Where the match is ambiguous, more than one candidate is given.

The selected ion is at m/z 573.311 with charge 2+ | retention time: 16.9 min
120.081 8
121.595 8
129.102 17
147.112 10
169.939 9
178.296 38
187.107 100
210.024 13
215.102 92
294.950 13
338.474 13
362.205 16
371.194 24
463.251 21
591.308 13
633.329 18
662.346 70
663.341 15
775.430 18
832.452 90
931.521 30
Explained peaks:
129.102,y1-H2O
147.112,y1
187.107,a2
215.102,b2
362.205,y4
371.194,b4
463.251,y5
591.308,y6
662.346,y7
775.430,y8
832.452,y9
931.521,y10
Top hit: DVVGIAQTGTGK, 99%
Chemical formula: C48H84N14O18; Explained intensity: 79%; Backbone bonds with an ion: 8 of 11; Residues whose order the peaks leave open: D1-V2, G9-G11

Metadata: Digestion was done with trypsin. Source instrument: Orbitrap Fusion Lumos.